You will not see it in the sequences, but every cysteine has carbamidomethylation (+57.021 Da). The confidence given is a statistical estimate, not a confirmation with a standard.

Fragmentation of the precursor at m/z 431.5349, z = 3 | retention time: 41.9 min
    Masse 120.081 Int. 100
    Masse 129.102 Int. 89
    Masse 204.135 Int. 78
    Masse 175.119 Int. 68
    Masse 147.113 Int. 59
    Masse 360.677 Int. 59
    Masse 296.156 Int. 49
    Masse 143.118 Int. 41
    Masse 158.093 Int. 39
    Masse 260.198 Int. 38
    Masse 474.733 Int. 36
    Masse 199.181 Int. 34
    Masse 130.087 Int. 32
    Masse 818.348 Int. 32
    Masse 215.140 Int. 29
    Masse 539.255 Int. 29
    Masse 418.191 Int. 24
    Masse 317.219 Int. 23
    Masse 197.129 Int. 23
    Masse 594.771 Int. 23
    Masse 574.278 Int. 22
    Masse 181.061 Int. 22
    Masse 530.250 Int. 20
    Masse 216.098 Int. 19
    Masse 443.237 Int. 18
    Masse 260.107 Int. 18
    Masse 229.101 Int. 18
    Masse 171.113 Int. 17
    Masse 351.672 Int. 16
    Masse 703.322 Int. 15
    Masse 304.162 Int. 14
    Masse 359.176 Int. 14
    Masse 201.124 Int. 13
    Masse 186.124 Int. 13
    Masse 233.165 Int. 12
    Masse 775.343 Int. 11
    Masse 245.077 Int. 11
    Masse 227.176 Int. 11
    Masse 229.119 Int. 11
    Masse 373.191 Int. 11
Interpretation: SQELDEMRER
How sure: 0.99
Elemental formula: C50H85N17O21S; Calculated mass: 1291.5827 Da; Matched intensity: 40%; Cleavages seen: 7 of 9; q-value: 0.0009
Assignments: 175.12: y1, 360.68: y5(2+), 296.16: y4(2+), 158.09: y1-NH3, 474.73: y7(2+), 818.35: y6-NH3, 539.26: y8(2+), 418.19: y6(2+), 594.77: y9-NH3(2+), 574.28: y4-NH3, 530.25: y8-H2O(2+), 216.10: b2, 443.24: y3-NH3, 351.67: y5-H2O(2+), 703.32: y5-NH3, 304.16: y2

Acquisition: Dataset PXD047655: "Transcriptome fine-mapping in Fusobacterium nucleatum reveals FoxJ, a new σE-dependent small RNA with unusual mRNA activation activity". Origin (species): Fusobacterium nucleatum subsp. nucleatum ATCC 23726. Recorded for this sample: strain: ATCC 23726; material: cells; genome: NZ_CP028109.1. The digest was prepared with trypsin. The instrument in this experiment was Orbitrap Fusion; ions were fragmented by HCD.